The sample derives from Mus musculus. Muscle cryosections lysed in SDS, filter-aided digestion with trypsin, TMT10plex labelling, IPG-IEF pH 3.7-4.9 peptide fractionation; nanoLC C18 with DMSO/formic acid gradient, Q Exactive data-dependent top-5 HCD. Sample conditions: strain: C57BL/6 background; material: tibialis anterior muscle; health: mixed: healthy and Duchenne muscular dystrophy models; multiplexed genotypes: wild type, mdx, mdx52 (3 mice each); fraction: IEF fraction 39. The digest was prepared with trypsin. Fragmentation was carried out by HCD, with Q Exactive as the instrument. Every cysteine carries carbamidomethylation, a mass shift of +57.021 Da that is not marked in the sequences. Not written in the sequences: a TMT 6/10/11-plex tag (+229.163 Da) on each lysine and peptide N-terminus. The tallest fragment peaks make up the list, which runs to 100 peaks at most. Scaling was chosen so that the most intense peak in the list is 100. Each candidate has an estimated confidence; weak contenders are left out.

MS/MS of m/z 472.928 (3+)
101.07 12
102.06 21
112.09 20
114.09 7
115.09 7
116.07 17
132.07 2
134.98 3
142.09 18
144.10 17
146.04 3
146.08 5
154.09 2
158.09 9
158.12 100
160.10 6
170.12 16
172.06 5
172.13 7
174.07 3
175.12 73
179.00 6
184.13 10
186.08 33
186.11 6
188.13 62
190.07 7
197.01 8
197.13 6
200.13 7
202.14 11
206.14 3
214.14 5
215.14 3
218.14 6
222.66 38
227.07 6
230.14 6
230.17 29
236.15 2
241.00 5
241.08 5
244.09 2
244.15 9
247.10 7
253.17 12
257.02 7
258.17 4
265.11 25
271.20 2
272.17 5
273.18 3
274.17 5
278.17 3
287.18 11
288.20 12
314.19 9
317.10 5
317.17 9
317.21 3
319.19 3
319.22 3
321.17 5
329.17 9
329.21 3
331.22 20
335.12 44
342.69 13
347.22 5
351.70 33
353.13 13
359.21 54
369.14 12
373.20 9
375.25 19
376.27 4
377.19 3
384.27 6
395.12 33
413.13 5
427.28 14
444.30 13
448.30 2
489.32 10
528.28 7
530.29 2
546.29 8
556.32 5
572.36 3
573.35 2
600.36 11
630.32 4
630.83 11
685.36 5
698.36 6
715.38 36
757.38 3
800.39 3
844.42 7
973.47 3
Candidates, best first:
1) EIQDEELRR (99%)
Modifications: only the fixed ones | Molecular formula: C56[13C]4H102N17[15N]O21 | Monoisotopic mass: 1415.7571 Da | Neutral mass: 1415.762 Da | Order taken from the database: I2-Q3
Annotated peaks: y1 at 175.12, b1 at 359.21, y3 2+ at 222.66, b4 at 715.38, y5 2+ at 351.70, tag ion at 230.17, immonium E at 102.06, immonium R-NH3 at 112.09, y2 at 331.22, y3-NH3 at 427.28, y5-H2O 2+ at 342.69, y3 at 444.30, immonium Q at 101.07, y4 2+ at 287.18, b3 at 600.36, y2-NH3 at 314.19, y1-NH3 at 158.09, b5 at 844.42, internal EELR at 528.28, b4-NH3 at 698.36, y4-NH3 at 556.32, y5-NH3 at 685.36, y3-NH3 2+ at 214.14, y4-H2O 2+ at 278.17, a3 at 572.36, y6-NH3 at 800.39, b6 at 973.47, y4 at 573.35